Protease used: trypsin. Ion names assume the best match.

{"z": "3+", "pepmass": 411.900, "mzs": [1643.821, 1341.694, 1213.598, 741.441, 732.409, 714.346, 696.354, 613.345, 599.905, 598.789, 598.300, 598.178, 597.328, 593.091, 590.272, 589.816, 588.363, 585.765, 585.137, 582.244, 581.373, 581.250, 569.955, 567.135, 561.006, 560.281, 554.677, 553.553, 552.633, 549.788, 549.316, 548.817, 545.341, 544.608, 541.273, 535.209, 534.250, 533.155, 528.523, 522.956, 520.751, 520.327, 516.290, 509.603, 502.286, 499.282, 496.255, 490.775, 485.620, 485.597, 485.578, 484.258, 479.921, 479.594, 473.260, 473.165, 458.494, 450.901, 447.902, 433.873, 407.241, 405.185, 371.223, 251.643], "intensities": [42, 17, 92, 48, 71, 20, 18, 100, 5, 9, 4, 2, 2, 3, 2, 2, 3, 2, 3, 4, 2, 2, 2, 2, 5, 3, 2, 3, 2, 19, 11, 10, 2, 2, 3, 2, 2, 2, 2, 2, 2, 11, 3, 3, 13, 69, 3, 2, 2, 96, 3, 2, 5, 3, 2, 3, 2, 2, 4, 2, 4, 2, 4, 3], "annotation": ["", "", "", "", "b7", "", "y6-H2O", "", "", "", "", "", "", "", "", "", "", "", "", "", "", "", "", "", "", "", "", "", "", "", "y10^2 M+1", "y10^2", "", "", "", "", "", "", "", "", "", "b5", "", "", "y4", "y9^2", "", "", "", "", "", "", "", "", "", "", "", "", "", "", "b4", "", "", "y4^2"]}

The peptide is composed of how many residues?
11 amino acid residues.

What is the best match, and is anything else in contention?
{"HVGIIPDGNRR": 0.95}

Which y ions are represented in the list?
y4, y9 and y10.

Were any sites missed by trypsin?
Missed cleavages: 1; C-terminal to R10.